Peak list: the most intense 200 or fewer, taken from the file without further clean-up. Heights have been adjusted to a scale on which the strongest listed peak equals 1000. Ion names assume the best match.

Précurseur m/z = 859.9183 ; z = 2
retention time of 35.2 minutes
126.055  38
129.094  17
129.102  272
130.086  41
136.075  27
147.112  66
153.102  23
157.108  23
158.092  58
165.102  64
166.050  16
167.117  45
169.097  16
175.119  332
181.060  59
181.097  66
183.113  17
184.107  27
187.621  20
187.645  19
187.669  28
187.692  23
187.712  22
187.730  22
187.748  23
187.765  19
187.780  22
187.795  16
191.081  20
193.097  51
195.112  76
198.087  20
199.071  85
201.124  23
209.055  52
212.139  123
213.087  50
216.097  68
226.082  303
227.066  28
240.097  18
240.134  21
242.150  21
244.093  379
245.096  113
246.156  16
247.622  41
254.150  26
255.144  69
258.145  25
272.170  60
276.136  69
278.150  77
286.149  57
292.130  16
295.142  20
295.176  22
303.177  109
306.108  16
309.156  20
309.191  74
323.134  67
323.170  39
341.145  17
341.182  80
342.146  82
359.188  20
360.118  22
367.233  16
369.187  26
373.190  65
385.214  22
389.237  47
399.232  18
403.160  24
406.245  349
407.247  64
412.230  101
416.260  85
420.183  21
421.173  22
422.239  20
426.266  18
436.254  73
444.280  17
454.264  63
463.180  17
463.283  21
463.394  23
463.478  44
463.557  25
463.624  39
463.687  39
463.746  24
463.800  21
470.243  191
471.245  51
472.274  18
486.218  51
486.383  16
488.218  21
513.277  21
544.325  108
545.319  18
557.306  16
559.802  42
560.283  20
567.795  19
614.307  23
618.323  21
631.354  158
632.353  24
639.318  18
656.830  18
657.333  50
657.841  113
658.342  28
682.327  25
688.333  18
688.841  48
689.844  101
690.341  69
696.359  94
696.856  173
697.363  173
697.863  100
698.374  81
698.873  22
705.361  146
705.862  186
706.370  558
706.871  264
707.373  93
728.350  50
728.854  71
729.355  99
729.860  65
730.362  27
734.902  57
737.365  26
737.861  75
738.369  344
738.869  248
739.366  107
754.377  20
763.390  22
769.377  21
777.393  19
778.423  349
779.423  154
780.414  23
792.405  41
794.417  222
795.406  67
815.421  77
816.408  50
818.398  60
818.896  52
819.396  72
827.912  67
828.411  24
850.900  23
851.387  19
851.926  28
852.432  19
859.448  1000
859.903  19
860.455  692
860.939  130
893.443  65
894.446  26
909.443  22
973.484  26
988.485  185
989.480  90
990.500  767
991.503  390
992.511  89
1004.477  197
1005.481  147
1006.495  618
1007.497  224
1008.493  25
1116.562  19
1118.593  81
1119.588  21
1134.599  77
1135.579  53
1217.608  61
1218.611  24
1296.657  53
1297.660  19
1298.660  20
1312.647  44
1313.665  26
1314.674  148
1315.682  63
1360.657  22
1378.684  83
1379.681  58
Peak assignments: [(157.108, "y1-H2O"), (158.092, "y1-NH3"), (175.119, "y1"), (216.097, "a2"), (226.082, "b2-H2O"), (227.066, "b2-NH3"), (244.093, "b2"), (245.096, "b2 isotope"), (286.149, "y2-NH3"), (303.177, "y2"), (323.134, "b3-H2O"), (341.145, "b3"), (341.182, "int KPD"), (373.190, "int M[Oxidation]KP"), (399.232, "y3-NH3"), (416.260, "y3"), (488.218, "int M[Oxidation]KPD"), (544.325, "y4"), (559.802, "y9++"), (631.354, "y5"), (632.353, "y5 isotope"), (657.841, "y11-CH4SO++"), (658.342, "y11-CH4SO++ isotope"), (688.333, "int PDFSQL"), (689.844, "y11++"), (690.341, "y11++ isotope"), (706.370, "y12-CH4SO++"), (706.871, "y12-CH4SO++ isotope"), (707.373, "y12-CH4SO++ 2nd isotope"), (729.355, "y12-H2O++"), (729.860, "y12-H2O++ isotope"), (730.362, "y12-H2O++ 2nd isotope"), (738.369, "y12++"), (738.869, "y12++ isotope"), (739.366, "y12++ 2nd isotope"), (778.423, "y6"), (779.423, "y6 isotope"), (827.912, "prec-CH4SO++"), (828.411, "prec-CH4SO++ isotope"), (850.900, "prec-H2O++"), (851.387, "prec-NH3++"), (893.443, "y7"), (894.446, "y7 isotope"), (973.484, "y8-NH3"), (990.500, "y8"), (991.503, "y8 isotope"), (992.511, "y8 2nd isotope"), (1118.593, "y9"), (1119.588, "y9 isotope"), (1314.674, "y11-CH4SO"), (1315.682, "y11-CH4SO isotope"), (1360.657, "y11-H2O"), (1378.684, "y11"), (1379.681, "y11 isotope")]
Call: ENPP[Oxidation]M[Oxidation]KPDFSQLQR (70%); or something unlisted (30%)
Observed mass: 1717.822 Da

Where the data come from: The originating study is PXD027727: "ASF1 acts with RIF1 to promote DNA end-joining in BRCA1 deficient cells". The material is from Homo sapiens. Conditions of this sample: strain: HEK293T; material: cells; genotype: overexpression of SFB-tagged ASF1B; treatment: bait: SFB-ASF1B; extract: tandem affinity purification. The protease here was trypsin. Note that the data were acquired on Q Exactive HF with HCD fragmentation.